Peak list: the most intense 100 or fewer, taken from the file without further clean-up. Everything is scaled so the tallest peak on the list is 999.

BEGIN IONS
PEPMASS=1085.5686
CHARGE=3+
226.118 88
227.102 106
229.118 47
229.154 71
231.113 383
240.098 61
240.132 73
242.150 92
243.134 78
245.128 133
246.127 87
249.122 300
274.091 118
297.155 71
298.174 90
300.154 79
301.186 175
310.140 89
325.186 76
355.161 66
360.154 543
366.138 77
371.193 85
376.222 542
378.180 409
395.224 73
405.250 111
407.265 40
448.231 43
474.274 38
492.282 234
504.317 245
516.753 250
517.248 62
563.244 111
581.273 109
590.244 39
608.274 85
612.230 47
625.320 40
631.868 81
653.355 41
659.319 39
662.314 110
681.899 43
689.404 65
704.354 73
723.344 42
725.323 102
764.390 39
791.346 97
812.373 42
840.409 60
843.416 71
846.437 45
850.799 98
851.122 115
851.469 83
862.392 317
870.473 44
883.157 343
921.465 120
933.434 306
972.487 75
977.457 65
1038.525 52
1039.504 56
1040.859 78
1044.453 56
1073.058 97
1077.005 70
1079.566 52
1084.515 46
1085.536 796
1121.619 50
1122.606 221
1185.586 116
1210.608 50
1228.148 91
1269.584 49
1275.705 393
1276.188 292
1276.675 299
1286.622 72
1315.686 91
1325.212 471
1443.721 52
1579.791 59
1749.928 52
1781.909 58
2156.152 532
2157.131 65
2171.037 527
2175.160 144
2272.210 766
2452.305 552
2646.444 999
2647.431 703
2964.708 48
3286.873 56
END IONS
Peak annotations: int FPD (360.154) | y3 (376.222) | y20 (2156.152) | b3-H2O (378.180) | y24++ (1275.705) | b2-H2O (231.113) | b2 (249.122) | y4 (504.317) | int PPPLS (492.282) | y10 (1185.586) | int PPPL (405.250) | y25-NH3++ (1315.686) | int PLS (298.174) | int PDP (310.140) | b5 (608.274) | y11 (1286.622) | y6 (689.404) | y14 (1579.791) | y9 (1038.525) | prec-H2O+++ (1079.566) | y16 (1749.928) | int PPVL (407.265)
Assignment: FTFPDPPPLSPPVLGLHGVTFGYEGQKPLF
Estimated probability: 90%
Modifications: none; Precursor mass error: -0.4 ppm; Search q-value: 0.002; Protein's organism: Mus musculus; Cleavage: one end was not made by the enzyme

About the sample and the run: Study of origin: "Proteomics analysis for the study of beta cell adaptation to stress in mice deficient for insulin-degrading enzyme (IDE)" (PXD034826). Source species: Mus musculus. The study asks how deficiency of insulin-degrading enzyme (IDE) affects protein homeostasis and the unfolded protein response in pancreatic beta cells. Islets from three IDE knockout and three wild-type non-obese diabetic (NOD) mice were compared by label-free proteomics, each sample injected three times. Sample details: strain: NOD; material: pancreatic islets. Digestion: trypsin. Data acquired on timsTOF. Fragment m/z values are singly charged equivalents where a charge could be assigned, and as recorded otherwise.